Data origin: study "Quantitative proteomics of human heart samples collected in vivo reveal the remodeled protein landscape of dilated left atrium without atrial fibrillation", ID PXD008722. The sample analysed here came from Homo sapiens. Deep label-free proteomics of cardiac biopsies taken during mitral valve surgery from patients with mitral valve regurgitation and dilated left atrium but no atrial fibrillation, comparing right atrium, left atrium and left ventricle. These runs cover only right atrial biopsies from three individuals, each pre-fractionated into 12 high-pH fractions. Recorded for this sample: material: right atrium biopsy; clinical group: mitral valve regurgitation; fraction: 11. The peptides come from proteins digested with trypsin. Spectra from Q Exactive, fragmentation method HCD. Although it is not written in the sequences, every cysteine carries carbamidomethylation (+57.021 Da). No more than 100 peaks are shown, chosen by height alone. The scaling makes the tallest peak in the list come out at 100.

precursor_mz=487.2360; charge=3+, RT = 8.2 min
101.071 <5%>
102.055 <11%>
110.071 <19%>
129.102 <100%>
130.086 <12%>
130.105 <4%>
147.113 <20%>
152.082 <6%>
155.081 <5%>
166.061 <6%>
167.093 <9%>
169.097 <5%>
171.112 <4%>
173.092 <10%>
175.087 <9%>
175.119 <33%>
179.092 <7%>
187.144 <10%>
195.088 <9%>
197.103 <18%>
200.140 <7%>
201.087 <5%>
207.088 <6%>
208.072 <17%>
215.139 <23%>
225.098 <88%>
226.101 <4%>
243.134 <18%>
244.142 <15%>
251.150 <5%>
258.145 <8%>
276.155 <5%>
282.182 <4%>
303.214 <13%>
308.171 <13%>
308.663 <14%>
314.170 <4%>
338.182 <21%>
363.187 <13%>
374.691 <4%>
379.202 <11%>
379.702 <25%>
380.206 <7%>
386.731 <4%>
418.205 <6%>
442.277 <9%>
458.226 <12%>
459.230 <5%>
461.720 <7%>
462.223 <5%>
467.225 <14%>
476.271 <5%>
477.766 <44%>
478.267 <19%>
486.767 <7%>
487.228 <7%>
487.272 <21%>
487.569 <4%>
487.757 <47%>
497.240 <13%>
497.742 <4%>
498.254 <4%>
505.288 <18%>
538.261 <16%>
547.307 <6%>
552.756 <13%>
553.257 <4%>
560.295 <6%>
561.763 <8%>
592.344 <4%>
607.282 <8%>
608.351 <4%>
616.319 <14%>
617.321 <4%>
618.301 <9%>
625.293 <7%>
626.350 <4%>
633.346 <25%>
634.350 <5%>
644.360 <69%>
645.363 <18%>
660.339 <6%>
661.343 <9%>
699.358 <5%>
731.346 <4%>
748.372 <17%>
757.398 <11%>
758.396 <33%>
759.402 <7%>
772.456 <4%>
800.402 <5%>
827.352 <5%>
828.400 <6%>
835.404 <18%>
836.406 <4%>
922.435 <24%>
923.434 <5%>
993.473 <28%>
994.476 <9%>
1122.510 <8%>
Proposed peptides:
#1 SHLEASSDQW(+15.99)KR (prob. 0.90)
Modifications: oxidation on W10; Molecular formula: C61H94N20O22; Theoretical neutral mass: 1458.6852 Da; Error: +0.7 ppm; Matched intensity: 47%; Protein: Dystrophin (DMD, P11532); Protein's organism: Homo sapiens; Order not shown by the fragments: none
Explained peaks: 175.119 y1 | 303.214 y2 | 505.288 y3 | 633.346 y4 | 748.372 y5 | 374.691 y5²⁺ | 835.404 y6 | 418.205 y6²⁺ | 922.435 y7 | 461.720 y7²⁺ | 993.473 y8 | 497.240 y8²⁺ | 1122.510 y9 | 561.763 y9²⁺ | 618.301 y10²⁺ | 458.226 y11³⁺ | 225.098 b2 | 338.182 b3 | 467.225 b4 | 538.261 b5 | 625.293 b6 | 827.352 b8 | 616.319 y4-NH3 | 308.663 y4-NH3²⁺ | 731.346 y5-NH3 | 552.756 y9-H2O²⁺ | 207.088 b2-H2O | 607.282 b6-H2O | 197.103 a2 | 173.092 internal EA-CO | 201.087 internal EA | 215.139 internal LE-CO | 243.134 internal LE | 251.150 internal HL | 314.170 internal LEA | 459.230 internal QW(+15.99)K | 101.071 imm(Q) | 102.055 imm(E) | 110.071 imm(H) | 226.101 b2 iso1 | 462.223 y7²⁺ iso1 | 497.742 y8²⁺ iso1 | 553.257 y9-H2O²⁺ iso1 | 617.321 y4-NH3 iso1 | 634.350 y4 iso1 | 836.406 y6 iso1 | 923.434 y7 iso1 | 994.476 y8 iso1